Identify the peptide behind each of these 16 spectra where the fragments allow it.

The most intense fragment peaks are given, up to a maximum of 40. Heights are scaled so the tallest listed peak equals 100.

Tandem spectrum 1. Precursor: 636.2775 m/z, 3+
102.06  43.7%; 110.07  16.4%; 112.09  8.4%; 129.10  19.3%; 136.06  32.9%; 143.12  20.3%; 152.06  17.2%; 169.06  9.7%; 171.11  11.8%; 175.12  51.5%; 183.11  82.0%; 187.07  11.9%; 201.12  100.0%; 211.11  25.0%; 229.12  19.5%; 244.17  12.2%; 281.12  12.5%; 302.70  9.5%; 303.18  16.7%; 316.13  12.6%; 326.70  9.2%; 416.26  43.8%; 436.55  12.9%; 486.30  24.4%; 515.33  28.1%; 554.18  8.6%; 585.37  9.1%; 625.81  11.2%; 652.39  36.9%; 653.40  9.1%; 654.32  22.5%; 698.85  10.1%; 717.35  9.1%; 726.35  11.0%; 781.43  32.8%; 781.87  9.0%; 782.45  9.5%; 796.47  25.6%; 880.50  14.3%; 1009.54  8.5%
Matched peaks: 175.12 -> y(1)+ +R; 303.18 -> y(2)+ +Q; 416.26 -> y(3)+ +L; 515.33 -> y(4)+ +V; 652.39 -> y(5)+ +H; 326.70 -> y(5)++; 781.43 -> y(6)+ +E; 880.50 -> y(7)+ +V; 1009.54 -> y(8)+ +E; 229.12 -> b(2)+ +EV; 625.81 -> y(11)-H3PO4++; 654.32 -> y(12)-H3PO4++; 726.35 -> y(14)-H3PO4++; 211.11 -> b(2)-H2O+; 102.06 -> a(1)+; 201.12 -> a(2)+; 169.06 -> internal-EG-H2O; 187.07 -> internal-EG; 110.07 -> imm H; 112.09 -> imm R-NH3
Best candidate: EVEGSGS(+79.97)GDEVEHVLQR, 0.98
Elemental formula: C74H120N23O34P

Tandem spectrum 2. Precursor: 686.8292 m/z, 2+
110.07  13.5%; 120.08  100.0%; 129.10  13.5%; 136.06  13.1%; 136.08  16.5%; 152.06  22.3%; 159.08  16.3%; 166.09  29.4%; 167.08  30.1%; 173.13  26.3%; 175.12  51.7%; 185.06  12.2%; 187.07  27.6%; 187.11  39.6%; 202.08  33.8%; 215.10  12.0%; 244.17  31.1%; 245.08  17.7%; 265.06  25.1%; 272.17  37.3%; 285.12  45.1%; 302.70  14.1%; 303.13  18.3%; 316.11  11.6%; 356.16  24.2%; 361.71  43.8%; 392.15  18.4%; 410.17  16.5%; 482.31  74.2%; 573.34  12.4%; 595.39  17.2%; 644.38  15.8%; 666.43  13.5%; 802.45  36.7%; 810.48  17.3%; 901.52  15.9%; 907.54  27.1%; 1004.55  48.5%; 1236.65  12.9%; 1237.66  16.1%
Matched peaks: 244.17 -> y(2)+ +PK; 202.08 -> b(2)+ +SN; 303.13 -> b(3)+ +T; 129.10 -> y(1)-H2O+; 573.34 -> y(5)-H3PO4+; 644.38 -> y(6)-H3PO4+; 802.45 -> y(8)-H3PO4+; 901.52 -> y(9)-H3PO4+; 185.06 -> b(2)-NH3+; 285.12 -> b(3)-H2O+; 356.16 -> b(4)-H2O+; 120.08 -> imm F
Best candidate: SNTAVSAAFS(+79.97)LPK, 0.98
Elemental formula: C57H94N15O22P

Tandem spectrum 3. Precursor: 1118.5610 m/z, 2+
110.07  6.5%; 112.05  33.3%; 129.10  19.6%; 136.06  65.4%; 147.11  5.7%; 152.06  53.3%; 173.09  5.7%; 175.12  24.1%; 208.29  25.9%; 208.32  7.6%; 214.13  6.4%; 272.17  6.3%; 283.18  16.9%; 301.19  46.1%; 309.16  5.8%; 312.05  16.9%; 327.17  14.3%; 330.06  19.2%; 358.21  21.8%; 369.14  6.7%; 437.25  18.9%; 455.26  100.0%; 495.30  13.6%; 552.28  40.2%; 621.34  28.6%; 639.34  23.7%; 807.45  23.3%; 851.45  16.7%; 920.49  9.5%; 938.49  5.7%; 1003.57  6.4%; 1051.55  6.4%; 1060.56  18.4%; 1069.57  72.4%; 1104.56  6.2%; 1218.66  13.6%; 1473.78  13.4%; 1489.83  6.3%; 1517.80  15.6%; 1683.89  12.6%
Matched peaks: 147.11 -> y(1)+ +K; 301.19 -> y(3)+ +PG; 358.21 -> y(4)+ +G; 455.26 -> y(5)+ +P; 214.13 -> b(2)+ +GR; 495.30 -> b(5)+ +LPA; 807.45 -> b(8)+ +PSQ; 1003.57 -> b(10)+ +PV; 1218.66 -> b(12)+ +SQ; 1517.80 -> b(15)+ +PTT; 129.10 -> y(1)-H2O+; 283.18 -> y(3)-H2O+; 621.34 -> y(7)-H3PO4+; 920.49 -> y(10)-H3PO4+; 1683.89 -> b(17)-H3PO4+; 1069.57 -> precursor-H3PO4++; 309.16 -> internal-PGPG; 327.17 -> internal-QPT
Best candidate: GRLPAPSQPVSQPTTPS(+79.97)PGPGK, 0.70; or GRLPAPSQPVSQPTT(+79.97)PSPGPGK, 0.10; or GRLPAPSQPVSQPT(+79.97)TPSPGPGK, 0.05
Too few site-determining ions to place the modification firmly.

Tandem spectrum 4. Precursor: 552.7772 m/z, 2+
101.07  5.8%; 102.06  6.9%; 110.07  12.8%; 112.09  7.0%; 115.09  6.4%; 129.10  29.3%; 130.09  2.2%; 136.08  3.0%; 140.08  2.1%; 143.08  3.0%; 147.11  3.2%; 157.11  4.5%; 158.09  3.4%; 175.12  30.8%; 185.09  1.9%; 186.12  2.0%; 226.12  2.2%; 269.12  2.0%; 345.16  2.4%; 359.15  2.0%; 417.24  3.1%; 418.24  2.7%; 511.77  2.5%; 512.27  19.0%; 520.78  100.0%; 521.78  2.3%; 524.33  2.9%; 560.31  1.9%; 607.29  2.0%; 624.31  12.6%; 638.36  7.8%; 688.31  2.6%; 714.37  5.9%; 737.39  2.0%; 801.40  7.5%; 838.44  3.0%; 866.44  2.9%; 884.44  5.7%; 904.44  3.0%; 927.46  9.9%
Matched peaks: 175.12 -> y(1)+ +R; 417.24 -> y(3)+ +IE; 714.37 -> y(6)+ +PAE; 688.31 -> b(6)+; 801.40 -> b(7)+ +I; 157.11 -> y(1)-H2O+; 158.09 -> y(1)-NH3+; 624.31 -> b(6)-CH4SO+; 866.44 -> b(8)-CH4SO+; 520.78 -> precursor-CH4SO++; 102.06 -> imm E; 112.09 -> imm R-NH3
Best candidate: RM(+15.99)SPAEIER, 0.99
Elemental formula: C44H77N15O16S

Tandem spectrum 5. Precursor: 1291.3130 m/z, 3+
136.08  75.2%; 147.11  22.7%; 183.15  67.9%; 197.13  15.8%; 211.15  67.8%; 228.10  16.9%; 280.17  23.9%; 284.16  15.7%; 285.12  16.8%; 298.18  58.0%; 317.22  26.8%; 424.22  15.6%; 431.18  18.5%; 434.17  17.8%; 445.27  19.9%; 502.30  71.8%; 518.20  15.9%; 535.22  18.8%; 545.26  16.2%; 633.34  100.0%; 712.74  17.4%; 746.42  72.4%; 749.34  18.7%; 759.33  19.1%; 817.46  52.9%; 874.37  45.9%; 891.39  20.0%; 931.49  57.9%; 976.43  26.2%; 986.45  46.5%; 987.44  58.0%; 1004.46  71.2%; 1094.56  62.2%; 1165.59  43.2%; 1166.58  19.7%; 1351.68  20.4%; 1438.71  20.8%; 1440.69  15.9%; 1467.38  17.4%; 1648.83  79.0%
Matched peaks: 147.11 -> y(1)+ +K; 317.22 -> y(3)+ +GL; 445.27 -> y(5)+ +GA; 502.30 -> y(6)+ +G; 633.34 -> y(7)+ +M; 746.42 -> y(8)+ +L; 817.46 -> y(9)+ +A; 931.49 -> y(10)+ +N; 1094.56 -> y(11)+ +Y; 1165.59 -> y(12)+ +A; 1351.68 -> y(13)+ +W; 1438.71 -> y(14)+ +S; 1648.83 -> y(16)+ +PI; 434.17 -> b(4)+; 535.22 -> b(5)+ +T; 891.39 -> b(8)+ +ELN; 1004.46 -> b(9)+ +L; 518.20 -> b(5)-NH3+; 759.33 -> b(7)-H2O+; 874.37 -> b(8)-NH3+; 986.45 -> b(9)-H2O+; 987.44 -> b(9)-NH3+; 183.15 -> internal-LP-CO; 197.13 -> internal-PV; 211.15 -> internal-LP; 136.08 -> imm Y
Best candidate: TMSNTELNLPVSSASYGSASILPISWAYNALMGGAGLK, 0.90
Elemental formula: C171H271N43O55S2

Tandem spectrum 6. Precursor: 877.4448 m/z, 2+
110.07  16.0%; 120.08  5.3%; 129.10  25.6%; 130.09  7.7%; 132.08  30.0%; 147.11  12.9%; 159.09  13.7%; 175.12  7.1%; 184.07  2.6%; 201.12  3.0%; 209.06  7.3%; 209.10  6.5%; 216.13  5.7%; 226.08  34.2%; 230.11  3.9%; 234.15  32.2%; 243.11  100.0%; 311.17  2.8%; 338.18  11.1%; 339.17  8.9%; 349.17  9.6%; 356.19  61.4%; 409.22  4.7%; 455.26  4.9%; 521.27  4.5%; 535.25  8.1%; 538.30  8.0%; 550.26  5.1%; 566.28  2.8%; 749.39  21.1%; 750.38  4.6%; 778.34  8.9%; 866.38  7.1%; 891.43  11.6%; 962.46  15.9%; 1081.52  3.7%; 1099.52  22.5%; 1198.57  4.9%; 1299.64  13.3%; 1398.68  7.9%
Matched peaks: 147.11 -> y(1)+ +K; 234.15 -> y(2)+ +S; 349.17 -> y(3)+ +D; 535.25 -> y(4)+ +W; 778.34 -> y(6)+ +NE; 891.43 -> y(7)+ +L; 962.46 -> y(8)+ +A; 1099.52 -> y(9)+ +H; 550.26 -> y(9)++; 1198.57 -> y(10)+ +V; 1299.64 -> y(11)+ +T; 1398.68 -> y(12)+ +V; 243.11 -> b(2)+ +NQ; 356.19 -> b(3)+ +L; 455.26 -> b(4)+ +V; 129.10 -> y(1)-H2O+; 130.09 -> y(1)-NH3+; 216.13 -> y(2)-H2O+; 1081.52 -> y(9)-H2O+; 226.08 -> b(2)-NH3+; 338.18 -> b(3)-H2O+; 339.17 -> b(3)-NH3+; 538.30 -> b(5)-H2O+; 201.12 -> internal-VT; 209.10 -> internal-HA; 409.22 -> internal-TVHA; 110.07 -> imm H; 159.09 -> imm W
Best candidate: NQLVTVHALNEWDSK, 0.99
Elemental formula: C77H120N22O25

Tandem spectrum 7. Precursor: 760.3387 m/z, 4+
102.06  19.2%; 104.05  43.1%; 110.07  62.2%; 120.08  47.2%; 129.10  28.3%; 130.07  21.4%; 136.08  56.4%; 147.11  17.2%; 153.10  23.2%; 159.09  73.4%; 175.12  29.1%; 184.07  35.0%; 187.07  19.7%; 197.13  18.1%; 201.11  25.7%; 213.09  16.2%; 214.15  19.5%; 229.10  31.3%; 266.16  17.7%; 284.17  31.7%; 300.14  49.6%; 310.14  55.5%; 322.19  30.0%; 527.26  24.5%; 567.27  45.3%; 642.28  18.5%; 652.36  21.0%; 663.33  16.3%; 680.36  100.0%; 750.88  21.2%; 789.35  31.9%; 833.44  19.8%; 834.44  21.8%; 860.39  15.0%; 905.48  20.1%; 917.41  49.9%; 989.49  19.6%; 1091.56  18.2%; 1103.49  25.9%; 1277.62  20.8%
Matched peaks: 147.11 -> y(1)+ +K; 284.17 -> y(2)+ +H; 527.26 -> y(4)+ +NE; 642.28 -> y(5)+ +D; 789.35 -> y(6)+ +F; 860.39 -> y(7)+ +A; 917.41 -> y(8)+ +G; 1103.49 -> y(9)+ +W; 322.19 -> b(3)+ +LAH; 567.27 -> b(5)+ +MN; 680.36 -> b(6)+ +L; 989.49 -> b(9)+ +PPD; 129.10 -> y(1)-H2O+; 266.16 -> y(2)-H2O+; 663.33 -> b(6)-NH3+; 652.36 -> a(6)+; 201.11 -> internal-MP-CO; 213.09 -> internal-PD; 229.10 -> internal-MP; 300.14 -> internal-PMA; 310.14 -> internal-PPD; 102.06 -> imm E; 104.05 -> imm M; 110.07 -> imm H; 120.08 -> imm F; 159.09 -> imm W
Best candidate: LAHMNLPPDMPMAINC(+57.02)EWGAFDNEHK, 0.90
Elemental formula: C132H196N36O39S4

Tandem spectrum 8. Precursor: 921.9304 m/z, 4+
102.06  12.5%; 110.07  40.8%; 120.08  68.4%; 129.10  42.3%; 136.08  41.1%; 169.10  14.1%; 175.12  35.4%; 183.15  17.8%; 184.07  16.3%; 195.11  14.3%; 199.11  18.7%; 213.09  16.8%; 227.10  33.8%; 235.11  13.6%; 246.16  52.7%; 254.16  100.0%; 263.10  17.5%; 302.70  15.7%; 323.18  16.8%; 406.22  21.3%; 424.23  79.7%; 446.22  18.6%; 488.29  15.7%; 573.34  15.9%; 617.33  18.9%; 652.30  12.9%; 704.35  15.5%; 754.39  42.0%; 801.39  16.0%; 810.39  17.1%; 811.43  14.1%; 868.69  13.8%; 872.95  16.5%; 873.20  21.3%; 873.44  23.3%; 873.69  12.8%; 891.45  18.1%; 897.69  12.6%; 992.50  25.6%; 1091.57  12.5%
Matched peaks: 175.12 -> y(1)+ +R; 246.16 -> y(2)+ +A; 488.29 -> y(4)+ +IE; 617.33 -> y(5)+ +E; 754.39 -> y(6)+ +H; 891.45 -> y(7)+ +H; 446.22 -> y(7)++; 992.50 -> y(8)+ +T; 1091.57 -> y(9)+ +V; 704.35 -> y(13)++; 810.39 -> y(15)++ +PD; 254.16 -> b(2)+ +RP; 873.44 -> y(7)-H2O+; 801.39 -> y(15)-H2O++; 323.18 -> b(3)-H3PO4+; 424.23 -> b(4)-H3PO4+; 199.11 -> internal-TP; 213.09 -> internal-PD; 102.06 -> imm E; 110.07 -> imm H
Best candidate: RPS(+79.97)TPGGRPIPMTVVEET(+79.97)PDSTGAVTHHEIEAR, 0.40; or RPST(+79.97)PGGRPIPMTVVEET(+79.97)PDSTGAVTHHEIEAR, 0.15; or RPS(+79.97)TPGGRPIPMT(+79.97)VVEETPDSTGAVTHHEIEAR, 0.15; or RPST(+79.97)PGGRPIPMT(+79.97)VVEETPDSTGAVTHHEIEAR, 0.05
Too few site-determining ions to place the modification firmly.

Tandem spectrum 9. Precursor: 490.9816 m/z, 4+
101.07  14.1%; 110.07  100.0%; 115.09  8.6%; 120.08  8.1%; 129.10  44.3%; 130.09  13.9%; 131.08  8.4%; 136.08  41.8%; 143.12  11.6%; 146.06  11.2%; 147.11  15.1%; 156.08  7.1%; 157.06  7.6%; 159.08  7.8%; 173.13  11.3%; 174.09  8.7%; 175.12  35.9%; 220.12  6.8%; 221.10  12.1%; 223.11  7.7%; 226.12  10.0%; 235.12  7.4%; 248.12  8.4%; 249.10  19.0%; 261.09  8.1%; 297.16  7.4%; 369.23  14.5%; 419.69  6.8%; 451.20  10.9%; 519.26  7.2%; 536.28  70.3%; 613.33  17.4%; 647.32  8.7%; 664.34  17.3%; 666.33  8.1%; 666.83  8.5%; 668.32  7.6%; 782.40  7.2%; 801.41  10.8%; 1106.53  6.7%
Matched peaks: 175.12 -> y(1)+ +R; 220.12 -> y(3)++ +YT; 536.28 -> y(4)+ +P; 664.34 -> y(5)+ +Q; 801.41 -> y(6)+ +H; 666.33 -> y(11)++; 519.26 -> y(4)-NH3+; 647.32 -> y(5)-NH3+; 174.09 -> a(2)+; 226.12 -> internal-PQ; 235.12 -> internal-HP; 297.16 -> internal-PQA; 668.32 -> internal-PQAAYH; 101.07 -> imm Q; 110.07 -> imm H; 136.08 -> imm Y; 666.83 -> y(11)++ 13C
Best candidate: NSYQHPQAAYHQPYTR, 0.90
Elemental formula: C87H121N27O26

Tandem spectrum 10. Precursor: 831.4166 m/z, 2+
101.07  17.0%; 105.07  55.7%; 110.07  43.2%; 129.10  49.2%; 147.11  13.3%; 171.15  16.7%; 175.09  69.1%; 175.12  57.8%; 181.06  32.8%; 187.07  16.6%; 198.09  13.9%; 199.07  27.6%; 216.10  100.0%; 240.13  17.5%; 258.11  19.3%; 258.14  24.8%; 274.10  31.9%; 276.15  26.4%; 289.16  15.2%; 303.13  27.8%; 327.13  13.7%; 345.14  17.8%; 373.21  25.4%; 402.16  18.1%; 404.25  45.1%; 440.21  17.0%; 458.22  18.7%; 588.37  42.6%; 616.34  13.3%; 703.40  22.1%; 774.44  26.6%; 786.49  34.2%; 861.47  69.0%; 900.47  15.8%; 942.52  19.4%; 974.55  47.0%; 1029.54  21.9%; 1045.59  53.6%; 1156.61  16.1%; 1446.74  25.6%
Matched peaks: 147.11 -> y(1)+ +K; 276.15 -> y(2)+ +E; 404.25 -> y(3)+ +K; 588.37 -> y(5)+ +AL; 703.40 -> y(6)+ +D; 774.44 -> y(7)+ +A; 861.47 -> y(8)+ +S; 974.55 -> y(9)+ +L; 1045.59 -> y(10)+ +A; 1446.74 -> y(14)+; 216.10 -> b(2)+ +SQ; 303.13 -> b(3)+ +S; 129.10 -> y(1)-H2O+; 258.14 -> y(2)-H2O+; 1156.61 -> y(11)-NH3+; 198.09 -> b(2)-H2O+; 199.07 -> b(2)-NH3+; 187.07 -> internal-GE; 258.11 -> internal-EQ; 274.10 -> internal-SGE; 345.14 -> internal-SADA; 402.16 -> internal-QSGE; 101.07 -> imm Q
Best candidate: SQSGEQALSADALKEK, 0.99
Elemental formula: C68H116N20O28

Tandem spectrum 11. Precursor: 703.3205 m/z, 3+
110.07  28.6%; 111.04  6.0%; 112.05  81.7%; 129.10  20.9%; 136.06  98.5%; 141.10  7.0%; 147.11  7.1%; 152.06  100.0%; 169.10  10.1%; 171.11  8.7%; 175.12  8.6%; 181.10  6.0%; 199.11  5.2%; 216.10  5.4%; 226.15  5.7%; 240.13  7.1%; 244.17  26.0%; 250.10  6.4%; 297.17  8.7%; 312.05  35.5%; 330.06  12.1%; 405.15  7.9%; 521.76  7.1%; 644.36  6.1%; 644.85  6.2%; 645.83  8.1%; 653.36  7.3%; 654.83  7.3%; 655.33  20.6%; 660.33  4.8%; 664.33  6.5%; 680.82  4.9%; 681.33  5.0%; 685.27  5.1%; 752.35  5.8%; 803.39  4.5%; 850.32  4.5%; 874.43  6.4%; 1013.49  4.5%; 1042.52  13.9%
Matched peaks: 147.11 -> y(1)+ +K; 244.17 -> y(2)+ +P; 803.39 -> y(8)+; 874.43 -> y(9)+ +A; 1042.52 -> y(11)+ +PA; 521.76 -> y(11)++; 129.10 -> y(1)-H2O+; 226.15 -> y(2)-H2O+; 850.32 -> b(7)-H2O+; 110.07 -> imm H
Best candidate: ESHS(+79.97)PIHPTPAATTNGGEPK, 0.75; or ES(+79.97)HSPIHPTPAATTNGGEPK, 0.10; or ESHSPIHPT(+79.97)PAATTNGGEPK, 0.05
Too few site-determining ions to place the modification firmly.

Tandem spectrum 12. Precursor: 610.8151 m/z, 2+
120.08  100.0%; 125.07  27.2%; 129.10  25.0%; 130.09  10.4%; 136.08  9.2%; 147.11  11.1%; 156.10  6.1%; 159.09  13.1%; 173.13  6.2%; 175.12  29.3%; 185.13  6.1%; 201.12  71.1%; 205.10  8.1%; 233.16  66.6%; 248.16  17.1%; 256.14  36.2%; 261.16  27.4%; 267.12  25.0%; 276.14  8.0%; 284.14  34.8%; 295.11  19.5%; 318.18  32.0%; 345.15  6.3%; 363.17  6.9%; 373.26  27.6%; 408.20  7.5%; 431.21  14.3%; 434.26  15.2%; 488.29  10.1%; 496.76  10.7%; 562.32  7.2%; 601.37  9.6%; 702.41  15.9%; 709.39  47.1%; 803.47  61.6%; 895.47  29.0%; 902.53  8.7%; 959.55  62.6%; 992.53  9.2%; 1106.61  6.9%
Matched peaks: 147.11 -> y(1)+ +K; 248.16 -> y(2)+ +T; 434.26 -> y(4)+ +SV; 562.32 -> y(5)+ +Q; 709.39 -> y(6)+ +F; 895.47 -> y(7)+ +W; 992.53 -> y(8)+ +P; 496.76 -> y(8)++; 129.10 -> y(1)-H2O+; 130.09 -> y(1)-NH3+; 201.12 -> a(2)+; 345.15 -> internal-FQS-H2O; 363.17 -> internal-FQS; 431.21 -> internal-PWF; 120.08 -> imm F; 159.09 -> imm W
Best candidate: DIPWFQSVTK, 0.90
Elemental formula: C58H85N13O16

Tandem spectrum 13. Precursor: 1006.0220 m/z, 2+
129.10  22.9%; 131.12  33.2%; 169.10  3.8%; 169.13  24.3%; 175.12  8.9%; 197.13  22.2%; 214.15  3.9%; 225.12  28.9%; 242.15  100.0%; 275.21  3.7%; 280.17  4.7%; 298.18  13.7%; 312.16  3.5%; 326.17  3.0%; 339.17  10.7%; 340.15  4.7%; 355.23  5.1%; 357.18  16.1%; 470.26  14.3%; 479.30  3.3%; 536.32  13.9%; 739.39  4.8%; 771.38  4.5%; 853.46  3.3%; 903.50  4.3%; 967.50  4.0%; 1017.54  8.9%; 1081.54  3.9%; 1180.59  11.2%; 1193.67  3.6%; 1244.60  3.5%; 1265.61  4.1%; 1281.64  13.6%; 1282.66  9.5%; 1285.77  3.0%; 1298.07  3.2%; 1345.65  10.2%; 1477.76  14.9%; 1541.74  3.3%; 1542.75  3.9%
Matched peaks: 275.21 -> y(2)+ +KK; 479.30 -> y(4)+ +GF; 536.32 -> y(5)+ +G; 853.46 -> y(8)+ +GM(+15.99)I; 967.50 -> y(9)+ +N; 1081.54 -> y(10)+ +N; 1244.60 -> y(11)+ +Y; 1345.65 -> y(12)+ +T; 771.38 -> y(14)++ +PV; 242.15 -> b(2)+ +IQ; 355.23 -> b(3)+ +L; 470.26 -> b(4)+ +D; 129.10 -> y(1)-H2O+; 903.50 -> y(9)-CH4SO+; 1017.54 -> y(10)-CH4SO+; 739.39 -> y(14)-CH4SO++; 225.12 -> b(2)-NH3+; 214.15 -> a(2)+; 169.13 -> internal-PV-CO; 197.13 -> internal-PV; 280.17 -> internal-PVT-H2O; 298.18 -> internal-PVT; 312.16 -> internal-DPV; 326.17 -> internal-LDP; 357.18 -> internal-QLD
Best candidate: IQLDPVTYNNGM(+15.99)IGGFKK, 0.99
Elemental formula: C90H143N23O27S

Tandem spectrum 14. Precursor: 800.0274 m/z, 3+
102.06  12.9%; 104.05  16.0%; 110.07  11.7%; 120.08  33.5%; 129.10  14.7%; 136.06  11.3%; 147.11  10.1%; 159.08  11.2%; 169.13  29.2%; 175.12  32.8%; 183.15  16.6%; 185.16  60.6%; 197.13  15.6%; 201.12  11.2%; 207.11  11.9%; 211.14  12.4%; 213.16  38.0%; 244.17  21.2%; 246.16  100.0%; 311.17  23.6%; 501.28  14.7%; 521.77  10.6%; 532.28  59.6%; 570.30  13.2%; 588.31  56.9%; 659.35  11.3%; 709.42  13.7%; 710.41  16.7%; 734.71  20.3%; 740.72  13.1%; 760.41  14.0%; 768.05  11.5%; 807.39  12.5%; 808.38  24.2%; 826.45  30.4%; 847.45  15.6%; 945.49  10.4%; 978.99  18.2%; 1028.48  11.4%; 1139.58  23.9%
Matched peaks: 175.12 -> y(1)+ +R; 246.16 -> y(2)+ +A; 945.49 -> y(8)+; 521.77 -> y(9)++ +P; 1139.58 -> y(10)+ +P; 570.30 -> y(10)++; 120.08 -> imm F
Best candidate: S(+79.97)FSSPRPPRS(+79.97)PPPTVTWDAR, 0.35; or SFSS(+79.97)PRPPRS(+79.97)PPPTVTWDAR, 0.25; or S(+79.97)FSS(+79.97)PRPPRSPPPTVTWDAR, 0.15; or SFS(+79.97)SPRPPRS(+79.97)PPPTVTWDAR, 0.05
Too few site-determining ions to place the modification firmly.

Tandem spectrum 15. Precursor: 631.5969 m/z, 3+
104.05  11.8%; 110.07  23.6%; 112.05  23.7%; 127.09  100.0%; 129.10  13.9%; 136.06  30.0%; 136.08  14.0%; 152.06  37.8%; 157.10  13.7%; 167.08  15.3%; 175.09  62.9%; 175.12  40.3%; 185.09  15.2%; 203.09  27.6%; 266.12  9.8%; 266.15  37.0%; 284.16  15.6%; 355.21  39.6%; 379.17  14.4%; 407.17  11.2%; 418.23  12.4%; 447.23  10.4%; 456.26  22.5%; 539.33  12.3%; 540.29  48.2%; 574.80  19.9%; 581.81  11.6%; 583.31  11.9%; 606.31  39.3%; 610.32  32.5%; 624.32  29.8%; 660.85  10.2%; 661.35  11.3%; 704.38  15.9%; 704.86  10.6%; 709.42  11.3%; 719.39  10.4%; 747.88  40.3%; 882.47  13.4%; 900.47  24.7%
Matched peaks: 175.12 -> y(1)+ +R; 456.26 -> y(4)+ +PSP; 355.21 -> y(6)++ +PR; 203.09 -> b(2)+ +AM; 418.23 -> y(8)-H3PO4++; 540.29 -> y(10)-H3PO4++; 175.09 -> a(2)+; 104.05 -> imm M
Best candidate: AMSSTAS(+79.97)PFGS(+79.97)PRPSPR, 0.45; or AMS(+79.97)STASPFGS(+79.97)PRPSPR, 0.20; or AMSS(+79.97)TASPFGS(+79.97)PRPSPR, 0.15; or AMSST(+79.97)ASPFGS(+79.97)PRPSPR, 0.10
Too few site-determining ions to place the modification firmly.

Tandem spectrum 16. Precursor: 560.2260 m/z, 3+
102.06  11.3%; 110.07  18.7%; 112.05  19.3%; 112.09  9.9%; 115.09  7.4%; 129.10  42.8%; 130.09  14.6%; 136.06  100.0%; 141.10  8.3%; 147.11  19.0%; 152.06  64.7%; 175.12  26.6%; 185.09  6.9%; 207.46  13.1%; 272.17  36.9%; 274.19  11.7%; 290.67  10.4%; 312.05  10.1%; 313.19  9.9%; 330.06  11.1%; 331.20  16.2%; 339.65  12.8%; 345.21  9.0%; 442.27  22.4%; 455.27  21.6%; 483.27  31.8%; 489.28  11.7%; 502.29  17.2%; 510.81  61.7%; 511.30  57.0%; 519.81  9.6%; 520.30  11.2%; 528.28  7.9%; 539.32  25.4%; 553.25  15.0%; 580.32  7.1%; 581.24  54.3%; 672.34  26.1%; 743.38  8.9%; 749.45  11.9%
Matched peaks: 147.11 -> y(1)+ +K; 331.20 -> y(3)+ +PS; 339.65 -> b(6)++; 129.10 -> y(1)-H2O+; 130.09 -> y(1)-NH3+; 313.19 -> y(3)-H2O+; 102.06 -> imm E; 112.09 -> imm R-NH3
Best candidate: RSSMSEASEESS(+79.97)PSK, 0.30; or RSSMSEAS(+79.97)EESSPSK, 0.10; or RSSMSEASEES(+79.97)SPSK, 0.10; or RSSMS(+79.97)EASEESSPSK, 0.05
Too few site-determining ions to place the modification firmly.

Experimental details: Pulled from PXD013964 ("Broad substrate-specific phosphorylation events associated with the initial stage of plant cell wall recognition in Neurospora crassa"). Derived from Neurospora crassa. Enzyme: trypsin. MS/MS acquired on Q Exactive.